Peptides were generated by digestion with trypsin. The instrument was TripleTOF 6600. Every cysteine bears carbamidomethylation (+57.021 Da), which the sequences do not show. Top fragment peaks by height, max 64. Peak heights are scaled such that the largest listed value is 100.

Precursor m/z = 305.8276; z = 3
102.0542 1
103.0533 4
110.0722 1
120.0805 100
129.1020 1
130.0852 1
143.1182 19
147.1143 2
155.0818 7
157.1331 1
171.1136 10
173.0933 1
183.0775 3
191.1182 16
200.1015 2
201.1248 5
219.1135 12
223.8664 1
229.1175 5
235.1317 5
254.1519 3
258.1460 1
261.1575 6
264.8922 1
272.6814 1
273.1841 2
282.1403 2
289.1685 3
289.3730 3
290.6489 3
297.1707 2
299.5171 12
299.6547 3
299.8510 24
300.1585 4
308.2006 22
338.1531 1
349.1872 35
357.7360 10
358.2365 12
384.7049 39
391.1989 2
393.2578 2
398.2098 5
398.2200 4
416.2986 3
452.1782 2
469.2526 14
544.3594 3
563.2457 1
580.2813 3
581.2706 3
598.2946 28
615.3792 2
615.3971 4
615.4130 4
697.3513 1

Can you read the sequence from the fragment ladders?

The precursor has m/z 305.8276 and charge 3+, which gives a neutral mass of 914.461 Da.

y series, read from the C-terminus, beginning at water plus a proton (19.018):
y1 147.1143: +128.0965 = K
y2 261.1575: +114.0432 = N
y3 398.2098: +137.0523 = H
y4 469.2526: +71.0428 = A
y5 598.2946: +129.0420 = E
y6 697.3513: +99.0567 = V
Step from the final y ion to the whole peptide (MH+): 218.12 = possibly A + F

Result: [218.12]VEAHNK, incomplete where a mass is shown.

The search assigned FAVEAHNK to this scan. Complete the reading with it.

FA accounts for the 218.12 gap (calc. 218.106).
The peptide's calculated mass is 914.461 Da.

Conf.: high, 99%
Peak assignments:
  102.0542 imm(E)
  110.0722 imm(H)
  120.0805 imm(F)
  129.1020 y1-H2O
  130.0852 y1-NH3
  143.1182 internal-AV-CO
  147.1143 y1
  171.1136 internal-AV
  191.1182 a2
  200.1015 y5^3+
  201.1248 internal-VE-CO
  219.1135 b2
  229.1175 internal-VE
  235.1317 y4^2+
  261.1575 y2
  290.6489 y5-H2O^2+
  299.6547 y5^2+
  300.1585 parent-NH3^3+
  338.1531 internal-EAH
  349.1872 y6^2+
  384.7049 y7^2+
  398.2098 y3
  469.2526 y4
  580.2813 y5-H2O
  581.2706 y5-NH3
  598.2946 y5
  697.3513 y6